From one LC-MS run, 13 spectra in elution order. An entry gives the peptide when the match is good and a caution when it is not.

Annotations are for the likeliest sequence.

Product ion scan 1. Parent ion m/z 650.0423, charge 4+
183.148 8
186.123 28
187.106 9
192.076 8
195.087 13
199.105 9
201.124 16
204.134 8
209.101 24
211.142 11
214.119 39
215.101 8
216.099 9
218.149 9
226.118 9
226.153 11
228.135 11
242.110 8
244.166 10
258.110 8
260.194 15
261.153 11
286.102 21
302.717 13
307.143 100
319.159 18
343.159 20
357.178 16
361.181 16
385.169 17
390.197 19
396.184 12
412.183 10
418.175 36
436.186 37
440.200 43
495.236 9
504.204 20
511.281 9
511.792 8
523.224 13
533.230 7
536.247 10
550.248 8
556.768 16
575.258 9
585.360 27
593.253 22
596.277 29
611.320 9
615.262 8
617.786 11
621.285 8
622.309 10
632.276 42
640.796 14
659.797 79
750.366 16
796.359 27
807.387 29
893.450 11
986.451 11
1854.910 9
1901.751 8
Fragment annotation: nothing assigned
Peptide call: unidentified

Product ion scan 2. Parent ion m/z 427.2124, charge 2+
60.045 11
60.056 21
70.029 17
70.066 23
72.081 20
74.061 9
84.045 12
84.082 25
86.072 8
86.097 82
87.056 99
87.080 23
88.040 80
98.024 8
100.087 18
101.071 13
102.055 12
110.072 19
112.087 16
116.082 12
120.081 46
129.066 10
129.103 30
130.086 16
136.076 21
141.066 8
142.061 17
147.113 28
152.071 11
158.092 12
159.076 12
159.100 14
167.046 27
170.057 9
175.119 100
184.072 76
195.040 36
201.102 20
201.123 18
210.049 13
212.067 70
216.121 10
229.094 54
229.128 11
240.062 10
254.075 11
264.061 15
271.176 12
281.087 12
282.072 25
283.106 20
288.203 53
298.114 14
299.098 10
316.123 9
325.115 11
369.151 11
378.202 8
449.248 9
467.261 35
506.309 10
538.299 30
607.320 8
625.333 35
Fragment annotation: nothing assigned
Peptide call: no reliable match

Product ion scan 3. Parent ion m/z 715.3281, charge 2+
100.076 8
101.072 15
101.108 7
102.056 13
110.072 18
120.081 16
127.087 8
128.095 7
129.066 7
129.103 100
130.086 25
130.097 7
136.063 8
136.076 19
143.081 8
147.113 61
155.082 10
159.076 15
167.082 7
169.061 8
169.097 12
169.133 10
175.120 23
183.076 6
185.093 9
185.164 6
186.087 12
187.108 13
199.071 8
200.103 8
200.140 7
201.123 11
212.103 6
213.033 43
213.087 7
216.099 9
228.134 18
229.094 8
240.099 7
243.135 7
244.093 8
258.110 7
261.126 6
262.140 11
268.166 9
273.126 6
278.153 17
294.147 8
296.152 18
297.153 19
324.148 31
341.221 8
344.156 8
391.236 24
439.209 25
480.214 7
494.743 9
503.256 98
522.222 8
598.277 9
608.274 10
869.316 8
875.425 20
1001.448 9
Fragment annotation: nothing assigned
Peptide call: no peptide assigned

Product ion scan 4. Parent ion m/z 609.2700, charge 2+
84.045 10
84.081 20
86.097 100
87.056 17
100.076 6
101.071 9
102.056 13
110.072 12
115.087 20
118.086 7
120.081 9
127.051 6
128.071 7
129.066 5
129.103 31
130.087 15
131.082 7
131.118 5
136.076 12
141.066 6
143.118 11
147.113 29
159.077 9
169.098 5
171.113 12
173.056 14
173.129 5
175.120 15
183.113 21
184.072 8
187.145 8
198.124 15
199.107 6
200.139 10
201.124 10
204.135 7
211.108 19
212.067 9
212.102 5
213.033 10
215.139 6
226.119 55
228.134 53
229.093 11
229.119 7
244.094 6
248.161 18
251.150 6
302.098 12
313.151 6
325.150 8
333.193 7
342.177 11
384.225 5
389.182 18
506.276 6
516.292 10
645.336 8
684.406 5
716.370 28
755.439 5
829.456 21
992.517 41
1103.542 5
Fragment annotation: nothing assigned
Peptide call: not identified

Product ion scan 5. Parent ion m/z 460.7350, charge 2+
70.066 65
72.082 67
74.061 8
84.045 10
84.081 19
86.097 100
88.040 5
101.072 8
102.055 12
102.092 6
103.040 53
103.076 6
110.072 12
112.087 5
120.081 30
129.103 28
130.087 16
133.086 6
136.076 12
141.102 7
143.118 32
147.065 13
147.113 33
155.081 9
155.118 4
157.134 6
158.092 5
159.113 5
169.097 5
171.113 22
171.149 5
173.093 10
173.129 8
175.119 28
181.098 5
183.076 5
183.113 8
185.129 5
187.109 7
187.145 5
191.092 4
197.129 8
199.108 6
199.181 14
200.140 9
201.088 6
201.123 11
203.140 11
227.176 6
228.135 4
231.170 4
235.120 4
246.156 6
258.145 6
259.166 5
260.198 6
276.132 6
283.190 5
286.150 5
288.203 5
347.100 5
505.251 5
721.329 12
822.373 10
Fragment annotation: nothing assigned
Peptide call: unidentified

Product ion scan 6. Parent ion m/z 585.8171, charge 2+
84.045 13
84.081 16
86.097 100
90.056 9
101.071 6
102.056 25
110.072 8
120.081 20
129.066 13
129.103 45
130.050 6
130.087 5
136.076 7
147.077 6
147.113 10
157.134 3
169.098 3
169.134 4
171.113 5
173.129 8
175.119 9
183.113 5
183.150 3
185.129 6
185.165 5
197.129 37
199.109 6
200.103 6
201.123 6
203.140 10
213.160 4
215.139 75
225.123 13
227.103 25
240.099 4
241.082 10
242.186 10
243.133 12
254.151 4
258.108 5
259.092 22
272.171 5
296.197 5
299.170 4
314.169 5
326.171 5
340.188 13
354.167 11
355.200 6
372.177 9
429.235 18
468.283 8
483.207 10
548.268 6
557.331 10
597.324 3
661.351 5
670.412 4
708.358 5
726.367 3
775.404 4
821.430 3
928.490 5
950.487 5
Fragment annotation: nothing assigned
Peptide call: unknown

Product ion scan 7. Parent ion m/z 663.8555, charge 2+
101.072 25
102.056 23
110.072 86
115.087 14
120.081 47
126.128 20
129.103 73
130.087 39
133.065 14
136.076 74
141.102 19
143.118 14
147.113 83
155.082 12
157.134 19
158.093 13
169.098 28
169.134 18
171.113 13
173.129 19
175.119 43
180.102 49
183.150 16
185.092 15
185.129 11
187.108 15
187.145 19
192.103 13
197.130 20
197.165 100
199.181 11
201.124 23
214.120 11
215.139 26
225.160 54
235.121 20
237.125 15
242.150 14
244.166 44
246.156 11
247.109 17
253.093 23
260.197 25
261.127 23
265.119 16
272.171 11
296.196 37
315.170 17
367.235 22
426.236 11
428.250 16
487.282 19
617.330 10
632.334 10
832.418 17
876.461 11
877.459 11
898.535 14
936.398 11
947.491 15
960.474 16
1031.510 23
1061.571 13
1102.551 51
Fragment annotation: nothing assigned
Peptide call: unassigned

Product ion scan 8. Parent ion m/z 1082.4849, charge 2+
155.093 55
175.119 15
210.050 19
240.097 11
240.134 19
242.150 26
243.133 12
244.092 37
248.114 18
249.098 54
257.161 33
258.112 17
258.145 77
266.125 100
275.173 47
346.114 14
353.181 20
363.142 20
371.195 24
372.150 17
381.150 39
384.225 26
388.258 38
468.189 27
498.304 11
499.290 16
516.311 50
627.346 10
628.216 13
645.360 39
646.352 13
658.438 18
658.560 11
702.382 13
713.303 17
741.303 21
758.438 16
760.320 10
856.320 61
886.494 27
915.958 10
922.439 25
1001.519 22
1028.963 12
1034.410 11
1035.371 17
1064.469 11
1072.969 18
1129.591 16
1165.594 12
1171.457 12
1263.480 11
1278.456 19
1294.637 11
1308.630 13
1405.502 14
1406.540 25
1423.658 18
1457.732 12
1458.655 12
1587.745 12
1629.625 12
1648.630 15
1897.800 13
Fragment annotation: nothing assigned
Peptide call: unidentified

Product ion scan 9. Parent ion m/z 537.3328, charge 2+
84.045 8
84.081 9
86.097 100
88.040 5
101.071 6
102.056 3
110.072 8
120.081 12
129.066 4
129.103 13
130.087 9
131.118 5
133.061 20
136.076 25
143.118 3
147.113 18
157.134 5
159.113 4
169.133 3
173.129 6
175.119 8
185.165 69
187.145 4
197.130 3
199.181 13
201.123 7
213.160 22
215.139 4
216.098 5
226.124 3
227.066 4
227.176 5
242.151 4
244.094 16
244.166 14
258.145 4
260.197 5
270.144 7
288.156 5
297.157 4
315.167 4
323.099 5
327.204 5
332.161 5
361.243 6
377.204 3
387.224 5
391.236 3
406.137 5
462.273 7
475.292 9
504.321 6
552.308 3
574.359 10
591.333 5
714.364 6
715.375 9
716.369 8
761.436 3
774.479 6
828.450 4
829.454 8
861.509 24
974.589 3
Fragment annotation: immonium L/I = 86.10, a2 = 185.17, y8 = 861.51, b2 = 213.16, y1 = 147.11, y1-H2O = 129.10, y5 = 574.36, y1-NH3 = 130.09, y4 = 475.29, immonium K-NH3 = 84.08, int. LS = 201.12, int. LSS-H2O = 270.14, y7 = 774.48, y3 = 361.24, int. LS-CO = 173.13, int. IVN = 327.20, int. LSS = 288.16, int. NT = 216.10, y2 = 260.20, b4 = 387.22, int. TL = 215.14, int. VNT-H2O = 297.16, int. VNT = 315.17, int. TL-CO = 187.15, y9 = 974.59, int. TL-H2O = 197.13
Peptide call: VLSSIVNTLK - very strong
Modifications: none; Theoretical neutral mass: 1072.6492 Da; Matched intensity: 58%; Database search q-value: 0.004

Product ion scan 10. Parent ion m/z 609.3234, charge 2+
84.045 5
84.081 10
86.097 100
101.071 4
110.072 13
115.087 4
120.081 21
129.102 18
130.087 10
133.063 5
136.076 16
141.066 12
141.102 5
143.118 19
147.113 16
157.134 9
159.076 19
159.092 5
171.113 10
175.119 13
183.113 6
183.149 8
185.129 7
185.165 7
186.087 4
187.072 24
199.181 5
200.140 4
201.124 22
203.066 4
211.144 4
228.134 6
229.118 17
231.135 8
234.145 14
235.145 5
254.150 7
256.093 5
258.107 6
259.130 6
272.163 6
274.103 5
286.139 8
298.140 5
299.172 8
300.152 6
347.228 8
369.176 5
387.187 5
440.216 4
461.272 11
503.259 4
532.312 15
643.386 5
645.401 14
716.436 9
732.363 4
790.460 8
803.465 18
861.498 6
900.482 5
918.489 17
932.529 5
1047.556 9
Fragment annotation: immonium L/I = 86.10, y8 = 803.47, a2 = 129.10, y1 = 147.11, y5 = 532.31, y6 = 645.40, immonium K-NH3 = 84.08, y1-NH3 = 130.09, y7 = 716.44, b3 = 286.14, int. SAI-H2O = 254.15, int. SAI = 272.16, b9 = 900.48, immonium E-H2O = 84.05
Peptide call: VGEESAILTNGK - strong
Modifications: none; Theoretical neutral mass: 1216.6299 Da; Matched intensity: 36%; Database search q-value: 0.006

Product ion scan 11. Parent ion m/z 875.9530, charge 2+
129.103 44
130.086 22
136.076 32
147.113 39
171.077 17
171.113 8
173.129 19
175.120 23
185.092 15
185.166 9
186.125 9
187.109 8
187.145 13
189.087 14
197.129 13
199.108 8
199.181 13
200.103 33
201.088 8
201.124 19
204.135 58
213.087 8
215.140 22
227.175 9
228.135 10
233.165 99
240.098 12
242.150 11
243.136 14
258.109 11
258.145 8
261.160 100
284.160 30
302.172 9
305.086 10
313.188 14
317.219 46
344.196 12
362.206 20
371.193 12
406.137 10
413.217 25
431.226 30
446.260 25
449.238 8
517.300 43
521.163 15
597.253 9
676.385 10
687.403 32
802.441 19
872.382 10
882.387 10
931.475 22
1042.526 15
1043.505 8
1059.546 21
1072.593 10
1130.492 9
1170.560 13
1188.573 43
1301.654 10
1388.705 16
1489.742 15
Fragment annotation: nothing assigned
Peptide call: unknown

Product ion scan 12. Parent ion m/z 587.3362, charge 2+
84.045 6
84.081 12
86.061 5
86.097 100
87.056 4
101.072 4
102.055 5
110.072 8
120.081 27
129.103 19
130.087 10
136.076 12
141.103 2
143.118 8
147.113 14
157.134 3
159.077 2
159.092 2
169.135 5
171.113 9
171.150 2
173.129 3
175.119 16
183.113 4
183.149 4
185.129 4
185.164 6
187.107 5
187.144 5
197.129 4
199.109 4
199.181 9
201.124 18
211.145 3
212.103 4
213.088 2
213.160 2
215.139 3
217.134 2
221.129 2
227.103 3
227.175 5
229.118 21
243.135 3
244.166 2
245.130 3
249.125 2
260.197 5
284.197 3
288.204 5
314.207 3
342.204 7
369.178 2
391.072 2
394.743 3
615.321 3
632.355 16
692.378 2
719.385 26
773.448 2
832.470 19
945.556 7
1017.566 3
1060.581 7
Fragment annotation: immonium L/I = 86.10, immonium F = 120.08, y6 = 719.39, b2 = 229.12, y7 = 832.47, a2 = 201.12, y1 = 175.12, y5 = 632.36, int. IL-CO = 199.18, y9 = 1060.58, b3 = 342.20, y8 = 945.56, int. IL = 227.18, immonium N = 87.06, int. PN = 212.10, a3 = 314.21, y5-NH3 = 615.32
Peptide call: IDILSPNFVR - strong
Modifications: none; Theoretical neutral mass: 1172.6554 Da; Matched intensity: 56%; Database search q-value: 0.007

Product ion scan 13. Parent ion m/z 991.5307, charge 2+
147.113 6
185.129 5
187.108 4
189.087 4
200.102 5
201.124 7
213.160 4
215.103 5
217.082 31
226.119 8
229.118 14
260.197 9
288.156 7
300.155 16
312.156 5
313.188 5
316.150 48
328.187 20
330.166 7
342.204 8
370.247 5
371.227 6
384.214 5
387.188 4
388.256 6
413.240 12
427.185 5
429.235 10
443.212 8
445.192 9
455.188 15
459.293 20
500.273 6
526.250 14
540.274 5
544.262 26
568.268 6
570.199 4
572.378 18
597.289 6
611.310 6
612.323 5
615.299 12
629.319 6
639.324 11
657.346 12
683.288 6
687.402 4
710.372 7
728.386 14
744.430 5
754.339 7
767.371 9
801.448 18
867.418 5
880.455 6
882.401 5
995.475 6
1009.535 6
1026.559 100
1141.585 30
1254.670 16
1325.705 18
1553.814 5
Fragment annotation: nothing assigned
Peptide call: not identified

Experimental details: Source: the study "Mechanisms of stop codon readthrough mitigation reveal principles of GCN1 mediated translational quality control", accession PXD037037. Organisms in this study: Caenorhabditis elegans and Homo sapiens. Digestion enzyme: trypsin. Tandem mass spectra were obtained on Q Exactive HF by means of HCD fragmentation.